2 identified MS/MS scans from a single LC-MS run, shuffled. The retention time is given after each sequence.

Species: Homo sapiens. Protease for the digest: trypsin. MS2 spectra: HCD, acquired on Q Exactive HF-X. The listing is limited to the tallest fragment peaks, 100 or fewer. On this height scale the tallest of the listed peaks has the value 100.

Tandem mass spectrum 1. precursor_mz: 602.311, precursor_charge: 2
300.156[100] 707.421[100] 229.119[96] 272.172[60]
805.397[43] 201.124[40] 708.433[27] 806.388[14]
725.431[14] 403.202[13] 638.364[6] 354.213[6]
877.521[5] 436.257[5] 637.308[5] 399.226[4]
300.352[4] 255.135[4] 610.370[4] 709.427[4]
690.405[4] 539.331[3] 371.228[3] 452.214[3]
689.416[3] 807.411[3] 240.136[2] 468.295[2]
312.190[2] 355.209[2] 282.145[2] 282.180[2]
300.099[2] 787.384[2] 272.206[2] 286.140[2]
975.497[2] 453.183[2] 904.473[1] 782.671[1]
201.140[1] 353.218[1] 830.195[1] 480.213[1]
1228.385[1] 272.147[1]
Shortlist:
1) DLAVPAALT(ph)PR (99%)
Assignments:
201.124  a2
229.119  b2
240.136  int(PAA)
272.172  y2
282.145  b3-18
300.156  b3
353.218  int(PAAL)
354.213  y7-98^2
355.209  y3-98
371.228  a4
399.226  b4
403.202  y7^2
453.183  y3
468.295  y4-98
539.331  y5-98
610.370  y6-98
637.308  y5
707.421  y7-98
787.384  y7-18
805.397  y7
877.521  y9-98
904.473  y8
975.497  y9
RT: 81.6 min

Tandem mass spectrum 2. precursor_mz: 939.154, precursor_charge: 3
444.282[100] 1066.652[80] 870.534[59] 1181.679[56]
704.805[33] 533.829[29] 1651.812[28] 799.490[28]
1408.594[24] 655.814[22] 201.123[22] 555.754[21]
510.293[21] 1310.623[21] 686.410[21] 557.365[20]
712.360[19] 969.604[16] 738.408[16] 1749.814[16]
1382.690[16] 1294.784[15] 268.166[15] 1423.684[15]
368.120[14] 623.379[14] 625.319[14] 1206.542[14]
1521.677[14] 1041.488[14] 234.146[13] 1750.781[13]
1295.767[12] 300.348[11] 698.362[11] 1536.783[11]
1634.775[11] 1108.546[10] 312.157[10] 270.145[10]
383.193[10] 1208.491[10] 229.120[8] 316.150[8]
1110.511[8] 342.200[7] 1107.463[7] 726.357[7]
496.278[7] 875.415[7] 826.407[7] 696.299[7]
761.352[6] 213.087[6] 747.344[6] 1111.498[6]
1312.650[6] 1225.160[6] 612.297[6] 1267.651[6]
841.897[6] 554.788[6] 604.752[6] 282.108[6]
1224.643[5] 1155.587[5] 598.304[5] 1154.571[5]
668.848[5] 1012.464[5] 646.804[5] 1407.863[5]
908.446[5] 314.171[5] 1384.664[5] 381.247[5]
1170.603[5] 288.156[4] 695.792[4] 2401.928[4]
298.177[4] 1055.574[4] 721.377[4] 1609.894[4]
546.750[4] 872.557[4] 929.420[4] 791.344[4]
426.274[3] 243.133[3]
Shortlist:
1) SLS(ph)PDEERLVSDIIDPVALEIPLSK (95%)
Assignments:
201.123  b2
213.087  int(PD)
229.120  int(DI)
234.146  y2
243.133  int(LE)
268.166  int(PVA)
270.145  b3-98
298.177  int(PLS)
312.157  int(DPV)
314.171  int(ALE)
316.150  int(SDI)
342.200  int(DII)
368.120  b3
381.247  int(PVAL)
383.193  int(DPVA)
426.274  y4-18
444.282  y4
510.293  int(PVALE)
533.829  y10^2
554.788  b10-98^2
557.365  y5
598.304  b11-98^2
623.379  int(PVALEI)
655.814  b12-98^2
686.410  y6
695.792  b12-18^2
696.299  b12-17^2
704.805  b12^2
712.360  b13-98^2
761.352  b13^2
799.490  y7
826.407  b15-98^2
870.534  y8
875.415  b15^2
969.604  y9
1066.652  y10
1107.463  b9
1108.546  b10-98
1181.679  y11
1206.542  b10
1224.643  y22^2
1294.784  y12
1310.623  b12-98
1407.863  y13
1408.594  b12
1423.684  b13-98
1521.677  b13
1536.783  b14-98
1609.894  y15
1634.775  b14
1651.812  b15-98
1749.814  b15
RT: 127.1 min